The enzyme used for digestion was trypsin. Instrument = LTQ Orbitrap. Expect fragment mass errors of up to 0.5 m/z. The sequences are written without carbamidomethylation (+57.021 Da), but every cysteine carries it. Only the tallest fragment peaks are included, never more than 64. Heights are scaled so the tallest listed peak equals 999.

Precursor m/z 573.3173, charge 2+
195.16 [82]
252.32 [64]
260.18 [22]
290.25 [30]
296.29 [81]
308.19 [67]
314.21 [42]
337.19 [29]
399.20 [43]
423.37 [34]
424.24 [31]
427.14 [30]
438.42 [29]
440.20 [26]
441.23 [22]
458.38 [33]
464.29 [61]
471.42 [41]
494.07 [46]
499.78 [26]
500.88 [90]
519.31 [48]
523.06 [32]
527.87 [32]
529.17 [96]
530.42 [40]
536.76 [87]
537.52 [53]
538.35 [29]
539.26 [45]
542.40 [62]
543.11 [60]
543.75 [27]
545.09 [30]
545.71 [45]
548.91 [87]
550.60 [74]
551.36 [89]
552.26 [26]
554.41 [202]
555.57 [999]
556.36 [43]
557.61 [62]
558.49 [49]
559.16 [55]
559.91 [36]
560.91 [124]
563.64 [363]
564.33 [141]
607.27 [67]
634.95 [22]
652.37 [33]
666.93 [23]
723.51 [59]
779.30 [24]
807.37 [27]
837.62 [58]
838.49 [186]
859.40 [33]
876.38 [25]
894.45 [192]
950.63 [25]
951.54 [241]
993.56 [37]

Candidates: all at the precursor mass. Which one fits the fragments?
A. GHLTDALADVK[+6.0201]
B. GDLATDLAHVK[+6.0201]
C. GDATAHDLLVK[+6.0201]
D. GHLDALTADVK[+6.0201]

Candidate D.

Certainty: 99%
Annotated peaks:
mz,ion
195.16,b2
252.32,y2
290.25,b3-H2O
308.19,b3
423.37,b4
438.42,y4
539.26,y5
564.33,prec-H2O++
607.27,b6
652.37,y6
723.51,y7
838.49,y8
876.38,b9-H2O
894.45,b9
951.54,y9
993.56,b10